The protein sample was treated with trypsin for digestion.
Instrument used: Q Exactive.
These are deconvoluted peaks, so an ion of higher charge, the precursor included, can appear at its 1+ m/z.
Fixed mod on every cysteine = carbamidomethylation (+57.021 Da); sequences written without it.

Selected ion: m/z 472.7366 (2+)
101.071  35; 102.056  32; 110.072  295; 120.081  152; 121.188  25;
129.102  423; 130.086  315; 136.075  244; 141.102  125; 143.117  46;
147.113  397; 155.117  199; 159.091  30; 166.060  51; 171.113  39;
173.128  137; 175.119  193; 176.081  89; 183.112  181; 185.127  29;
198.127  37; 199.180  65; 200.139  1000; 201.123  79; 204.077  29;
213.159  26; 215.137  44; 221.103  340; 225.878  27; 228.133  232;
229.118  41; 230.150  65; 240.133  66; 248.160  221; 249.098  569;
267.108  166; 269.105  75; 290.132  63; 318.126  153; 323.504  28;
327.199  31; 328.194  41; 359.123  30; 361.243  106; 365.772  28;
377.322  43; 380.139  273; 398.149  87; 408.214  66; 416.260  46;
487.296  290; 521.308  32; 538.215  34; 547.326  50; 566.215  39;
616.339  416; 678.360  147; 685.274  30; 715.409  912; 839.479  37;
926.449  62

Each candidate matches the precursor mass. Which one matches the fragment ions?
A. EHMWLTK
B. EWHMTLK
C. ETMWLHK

The answer is A. Count of matched b and y ions: 8 for A, 4 for B and 2 for C.

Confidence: 0.99
Peak labels:
249.10 → b2-18
129.10 → y1-18
147.11 → y1
130.09 → y1-17
110.07 → imm. H
380.14 → b3-18
248.16 → y2
267.11 → b2
678.36 → y5
361.24 → y3
398.15 → b3
408.21 → y6^2
230.15 → y2-18
547.33 → y4
566.22 → b4-18
102.06 → a1
159.09 → imm. W